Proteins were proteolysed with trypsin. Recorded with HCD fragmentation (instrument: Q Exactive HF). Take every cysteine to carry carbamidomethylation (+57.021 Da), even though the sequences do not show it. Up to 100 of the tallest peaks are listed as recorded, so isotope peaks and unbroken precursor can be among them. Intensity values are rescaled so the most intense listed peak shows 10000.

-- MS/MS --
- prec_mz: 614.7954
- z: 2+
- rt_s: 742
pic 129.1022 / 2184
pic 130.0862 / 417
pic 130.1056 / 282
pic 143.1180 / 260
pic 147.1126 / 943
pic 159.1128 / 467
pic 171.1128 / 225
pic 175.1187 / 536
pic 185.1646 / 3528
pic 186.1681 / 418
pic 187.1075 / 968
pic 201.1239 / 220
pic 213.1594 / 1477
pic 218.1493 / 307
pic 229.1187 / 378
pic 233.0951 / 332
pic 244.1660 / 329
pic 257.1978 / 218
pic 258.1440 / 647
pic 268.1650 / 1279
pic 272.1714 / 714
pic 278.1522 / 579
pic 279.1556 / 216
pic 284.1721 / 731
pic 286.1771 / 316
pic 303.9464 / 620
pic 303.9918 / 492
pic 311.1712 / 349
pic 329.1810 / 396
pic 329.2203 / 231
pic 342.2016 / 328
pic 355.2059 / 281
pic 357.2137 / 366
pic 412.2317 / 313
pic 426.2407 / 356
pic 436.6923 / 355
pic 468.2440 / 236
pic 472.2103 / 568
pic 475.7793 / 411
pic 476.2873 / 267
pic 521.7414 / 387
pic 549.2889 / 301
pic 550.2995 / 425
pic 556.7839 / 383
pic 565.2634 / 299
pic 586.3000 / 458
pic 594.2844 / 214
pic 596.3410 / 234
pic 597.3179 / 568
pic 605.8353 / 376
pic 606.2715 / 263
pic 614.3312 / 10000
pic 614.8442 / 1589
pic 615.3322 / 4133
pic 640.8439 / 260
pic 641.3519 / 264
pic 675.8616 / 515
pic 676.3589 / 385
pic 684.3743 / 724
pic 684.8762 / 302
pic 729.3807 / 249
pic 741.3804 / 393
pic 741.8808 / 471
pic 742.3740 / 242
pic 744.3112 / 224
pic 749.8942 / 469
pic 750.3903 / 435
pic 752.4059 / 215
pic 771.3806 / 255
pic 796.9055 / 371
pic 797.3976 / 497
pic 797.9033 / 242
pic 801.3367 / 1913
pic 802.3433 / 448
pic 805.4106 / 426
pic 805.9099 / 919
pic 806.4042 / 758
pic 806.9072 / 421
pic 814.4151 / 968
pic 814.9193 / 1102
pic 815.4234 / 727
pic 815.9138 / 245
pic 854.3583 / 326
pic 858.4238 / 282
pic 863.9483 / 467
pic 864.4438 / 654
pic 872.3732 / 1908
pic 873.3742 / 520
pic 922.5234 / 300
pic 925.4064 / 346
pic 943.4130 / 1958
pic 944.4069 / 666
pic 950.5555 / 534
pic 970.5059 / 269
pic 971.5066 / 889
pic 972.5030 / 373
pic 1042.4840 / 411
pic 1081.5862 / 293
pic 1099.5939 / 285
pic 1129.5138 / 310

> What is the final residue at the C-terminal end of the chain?
Lysine (K)

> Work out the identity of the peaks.
129.10 (y1-H2O); 130.09 (y1-NH3); 130.11 (y1-H2O 13C); 147.11 (y1); 159.11 (a2); 187.11 (b2); 258.14 (internal SVA); 268.17 (b3-H2O); 284.17 (y2); 286.18 (b3); 329.18 (internal SVAA); 329.22 (a4); 357.21 (b4); 436.69 (y8++); 472.21 (y9++); 521.74 (y10++); 565.26 (y11++); 744.31 (y6); 801.34 (y7); 802.34 (y7 13C); 854.36 (y8-H2O); 872.37 (y8); 873.37 (y8 13C); 925.41 (y9-H2O); 943.41 (y9); 1042.48 (y10); 1129.51 (y11)

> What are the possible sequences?
VSVAAGSEEDHK - very high

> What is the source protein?
DNA-directed RNA polymerase I subunit RPA49 (POLR1E, Q9GZS1), residues 384 to 395.